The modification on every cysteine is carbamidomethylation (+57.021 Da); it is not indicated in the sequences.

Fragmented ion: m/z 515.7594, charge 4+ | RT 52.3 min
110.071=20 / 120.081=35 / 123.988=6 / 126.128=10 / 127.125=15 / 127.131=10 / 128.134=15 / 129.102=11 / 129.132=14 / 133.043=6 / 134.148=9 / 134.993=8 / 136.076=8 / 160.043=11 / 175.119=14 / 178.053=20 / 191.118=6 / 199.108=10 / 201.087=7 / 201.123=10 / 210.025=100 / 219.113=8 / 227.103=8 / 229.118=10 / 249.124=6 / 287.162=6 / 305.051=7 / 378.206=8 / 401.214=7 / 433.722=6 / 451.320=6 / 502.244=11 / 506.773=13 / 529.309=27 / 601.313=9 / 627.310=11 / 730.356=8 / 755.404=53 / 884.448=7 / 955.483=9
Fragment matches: y(4) = 529.309 | y(6) = 755.404 | y(6) 2+ = 378.206 | y(7) = 884.448 | y(8) = 955.483 | b(4) = 502.244 | b(5) = 601.313 | b(6) = 730.356 | y(1)-H2O = 129.102 | y(7)-H2O 2+ = 433.722 | a(1) = 133.043 | imm. F = 120.081
Leading candidate: CKVNVEVEFAEPEPERK
Posterior probability: 90%
Elemental formula: C89H142N24O30S
Mass error: +2.0 ppm
Share of listed intensity explained: 34%
Cleavages seen: 7 of 16
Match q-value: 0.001
Precursor neutral mass: 2059.008 Da
Residues whose order the peaks leave open: C1-N4, V7-F9, P12-E13, P14-K17

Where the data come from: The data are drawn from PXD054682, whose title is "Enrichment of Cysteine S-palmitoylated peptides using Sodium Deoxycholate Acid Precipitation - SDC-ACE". The study covers Acyrthosiphon pisum and Mus musculus. Conditions of this sample: material: tissue membrane protein fraction (pooled TMT mix of six tissues); tmt channels: kidney, heart, brain, liver, brown adipose tissue, white adipose tissue (2 replicates each), tissue mixture; extract: SDC-ACE enriched de-palmitoylated peptides; method: TMTpro labelling, high pH RP fractionation, Orbitrap Exploris 480, HCD; fraction: high pH fraction 02. Digestion enzyme: trypsin. Peptides were fragmented with HCD.